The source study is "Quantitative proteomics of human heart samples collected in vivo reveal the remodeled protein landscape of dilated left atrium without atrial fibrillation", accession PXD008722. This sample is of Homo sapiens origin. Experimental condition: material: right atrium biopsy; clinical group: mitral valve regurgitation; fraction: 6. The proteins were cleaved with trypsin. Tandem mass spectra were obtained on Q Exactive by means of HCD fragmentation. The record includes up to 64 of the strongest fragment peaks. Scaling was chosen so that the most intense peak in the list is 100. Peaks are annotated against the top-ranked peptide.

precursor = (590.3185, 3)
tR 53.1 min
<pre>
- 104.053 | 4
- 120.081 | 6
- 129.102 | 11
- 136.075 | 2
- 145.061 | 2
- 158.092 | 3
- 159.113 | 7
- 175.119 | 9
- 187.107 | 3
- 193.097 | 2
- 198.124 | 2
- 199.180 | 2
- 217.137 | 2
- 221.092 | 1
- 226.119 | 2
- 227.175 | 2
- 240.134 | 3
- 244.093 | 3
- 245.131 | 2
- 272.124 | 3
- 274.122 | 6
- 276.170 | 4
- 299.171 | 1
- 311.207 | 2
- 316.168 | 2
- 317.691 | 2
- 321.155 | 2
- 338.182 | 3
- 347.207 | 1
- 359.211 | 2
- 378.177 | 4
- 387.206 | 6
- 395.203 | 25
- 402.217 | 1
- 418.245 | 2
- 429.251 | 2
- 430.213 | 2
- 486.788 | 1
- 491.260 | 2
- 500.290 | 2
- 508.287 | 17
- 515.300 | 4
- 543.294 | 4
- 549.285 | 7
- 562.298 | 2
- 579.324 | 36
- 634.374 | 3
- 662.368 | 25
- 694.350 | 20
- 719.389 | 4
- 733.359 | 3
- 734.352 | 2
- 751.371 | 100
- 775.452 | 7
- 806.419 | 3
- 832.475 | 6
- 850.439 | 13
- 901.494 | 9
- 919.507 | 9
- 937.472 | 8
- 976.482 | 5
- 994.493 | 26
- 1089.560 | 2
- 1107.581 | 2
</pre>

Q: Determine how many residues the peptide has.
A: Peptide length = 17 residues.

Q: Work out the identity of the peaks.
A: y1 +R (175.119); y2 +Y (338.182); y3 +G (395.203); y4 +L (508.287); y5 +A (579.324); y6 +D (694.350); y7 +G (751.371); y8 +V (850.439); y9 +S (937.472); y10 +G (994.493); y11 +L (1107.581); b2 +FK (276.170); b3 +A (347.207); b4 +A (418.245); b5 +M (549.285); b6 +L (662.368); b7 +L (775.452); b8 +G (832.475); b9 +S (919.507); y1-NH3 (158.092); y2-NH3 (321.155); y3-NH3 (378.177); y4-NH3 (491.260); y5-NH3 (562.298); y7-H2O (733.359); y7-NH3 (734.352); y10-H2O (976.482); y11-H2O (1089.560); b9-H2O (901.494); a6 (634.374); internal-GS (145.061); internal-SV-CO (159.113); internal-SV (187.107); internal-GY-CO (193.097); internal-LL-CO (199.180); internal-ML-CO (217.137); internal-GY (221.092); internal-LL (227.175); internal-GDA (244.093); internal-ML (245.131); internal-VGD (272.124); internal-AAM (274.122); internal-AML (316.168); internal-AAML (387.206); internal-KAAM (402.217); internal-AMLL (429.251); M immonium (104.053); F immonium (120.081); Y immonium (136.075)

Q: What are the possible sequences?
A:
  FKAAMLLGSVGDALGYR, near certain, 98%

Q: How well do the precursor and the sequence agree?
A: Calculated m/z 590.3187 implies an error of -0.3 ppm.

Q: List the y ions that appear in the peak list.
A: y1, y2, y3, y4, y5, y6, y7, y8, y9, y10 and y11.

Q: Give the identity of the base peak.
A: That's y7 at m/z 751.371, in other words the last 7 residues (GDALGYR), charge 1+.